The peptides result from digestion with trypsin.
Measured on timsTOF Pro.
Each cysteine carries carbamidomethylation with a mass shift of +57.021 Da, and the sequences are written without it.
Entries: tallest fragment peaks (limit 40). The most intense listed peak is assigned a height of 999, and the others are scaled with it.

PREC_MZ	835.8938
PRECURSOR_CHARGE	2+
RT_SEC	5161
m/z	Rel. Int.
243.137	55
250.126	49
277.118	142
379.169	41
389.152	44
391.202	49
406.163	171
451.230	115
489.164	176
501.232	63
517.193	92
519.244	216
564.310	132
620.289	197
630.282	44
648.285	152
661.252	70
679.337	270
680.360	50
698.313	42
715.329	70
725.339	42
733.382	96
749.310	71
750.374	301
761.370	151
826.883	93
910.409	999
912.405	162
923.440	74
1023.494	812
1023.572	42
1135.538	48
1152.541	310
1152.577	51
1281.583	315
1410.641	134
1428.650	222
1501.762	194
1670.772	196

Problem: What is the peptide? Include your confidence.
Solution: IEFEELCADLFER - almost certain

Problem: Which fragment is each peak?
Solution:
  243.137 b2+
  277.118 internal EF
  406.163 internal EFE
  451.230 y3+
  501.232 b4-H2O+
  519.244 b4+
  564.310 y4+
  620.289 a5+
  630.282 b5-H2O+
  648.285 b5+
  679.337 y5+
  733.382 a6+
  750.374 y6+
  761.370 b6+
  826.883 prec-H2O++
  910.409 y7+
  1023.494 y8+
  1152.541 y9+
  1281.583 y10+
  1410.641 y11-H2O+
  1428.650 y11+
  1670.772 prec+

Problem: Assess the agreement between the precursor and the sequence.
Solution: The calculated value is m/z 835.8902, and the resulting error is +4.4 ppm.

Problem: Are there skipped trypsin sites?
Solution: None were missed.

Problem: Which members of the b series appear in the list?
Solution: b2, b4, b5 and b6.